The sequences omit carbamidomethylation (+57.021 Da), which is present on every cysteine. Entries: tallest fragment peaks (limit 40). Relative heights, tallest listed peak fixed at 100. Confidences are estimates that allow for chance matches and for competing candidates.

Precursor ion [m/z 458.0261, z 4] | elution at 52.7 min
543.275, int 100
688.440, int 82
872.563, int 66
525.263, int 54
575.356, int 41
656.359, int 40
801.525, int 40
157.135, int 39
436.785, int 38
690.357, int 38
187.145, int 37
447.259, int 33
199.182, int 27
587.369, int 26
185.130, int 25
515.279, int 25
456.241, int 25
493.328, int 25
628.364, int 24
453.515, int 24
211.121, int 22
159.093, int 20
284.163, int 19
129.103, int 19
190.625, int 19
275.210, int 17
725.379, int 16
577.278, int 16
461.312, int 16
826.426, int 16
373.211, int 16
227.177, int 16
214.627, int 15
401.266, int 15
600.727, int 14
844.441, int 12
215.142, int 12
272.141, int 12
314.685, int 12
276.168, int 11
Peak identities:
275.210 y2
461.312 y4
575.356 y5
688.440 y6
801.525 y7
401.266 y7++
872.563 y8
436.785 y8++
493.328 y9++
587.369 y11++
456.241 b4
543.275 b5
272.141 b5++
656.359 b6
844.441 b8
129.103 y1-H2O
211.121 b2-NH3
525.263 b5-H2O
725.379 b7-H2O
826.426 b8-H2O
515.279 a5
628.364 a6
157.135 internal-IA-CO
185.130 internal-IA
187.145 internal-TI-CO
199.182 internal-IL-CO
215.142 internal-TI
227.177 internal-IL
373.211 internal-STIA
Leading candidate: ARPMSLSTIAILNSVKK (confident)
Modified residues: none | Chemical formula: C80H145N23O23S | Monoisotopic mass: 1828.0604 Da | Measured neutral mass: 1828.075 Da | Order taken from the database: A1-M4, S7-T8, S14-V15

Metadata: Organism(s): Homo sapiens. The proteins had been digested by trypsin. MS2 fragmentation method: HCD.